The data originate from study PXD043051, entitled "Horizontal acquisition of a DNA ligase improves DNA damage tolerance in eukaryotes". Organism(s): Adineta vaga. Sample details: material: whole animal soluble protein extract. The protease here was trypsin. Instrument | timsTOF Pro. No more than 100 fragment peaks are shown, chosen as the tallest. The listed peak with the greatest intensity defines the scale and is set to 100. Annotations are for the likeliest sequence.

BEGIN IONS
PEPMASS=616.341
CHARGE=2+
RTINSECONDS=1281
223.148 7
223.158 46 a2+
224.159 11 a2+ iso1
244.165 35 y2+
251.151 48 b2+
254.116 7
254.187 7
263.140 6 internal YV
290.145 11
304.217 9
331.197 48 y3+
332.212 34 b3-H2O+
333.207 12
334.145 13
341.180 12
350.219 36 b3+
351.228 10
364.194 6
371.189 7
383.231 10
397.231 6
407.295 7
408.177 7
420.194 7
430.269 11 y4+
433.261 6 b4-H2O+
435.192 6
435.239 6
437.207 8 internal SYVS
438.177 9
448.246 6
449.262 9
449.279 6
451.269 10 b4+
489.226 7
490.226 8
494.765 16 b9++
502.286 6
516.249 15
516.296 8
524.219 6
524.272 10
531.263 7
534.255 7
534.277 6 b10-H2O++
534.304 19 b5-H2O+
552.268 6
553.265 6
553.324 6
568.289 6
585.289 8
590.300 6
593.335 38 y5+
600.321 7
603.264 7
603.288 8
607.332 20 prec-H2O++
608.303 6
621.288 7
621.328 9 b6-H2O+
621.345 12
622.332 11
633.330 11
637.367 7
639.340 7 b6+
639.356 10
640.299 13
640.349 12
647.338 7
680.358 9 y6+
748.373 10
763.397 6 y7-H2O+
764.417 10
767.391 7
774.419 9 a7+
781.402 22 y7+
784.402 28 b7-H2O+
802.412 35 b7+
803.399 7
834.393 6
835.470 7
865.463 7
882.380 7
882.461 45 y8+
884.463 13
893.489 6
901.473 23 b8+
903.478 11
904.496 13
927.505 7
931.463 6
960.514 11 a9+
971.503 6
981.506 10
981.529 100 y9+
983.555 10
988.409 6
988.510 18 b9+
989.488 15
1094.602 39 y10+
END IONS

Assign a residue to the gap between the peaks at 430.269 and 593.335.
For a gap of 163.066, the match is tyrosine (Y), with residue mass 163.063.

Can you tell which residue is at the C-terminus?
Lysine, i.e. K.

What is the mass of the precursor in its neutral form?
1230.667 Da, the result of (m/z minus 1.00728) times 2.

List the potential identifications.
HLVTTSYVSPK
Match probability: 99%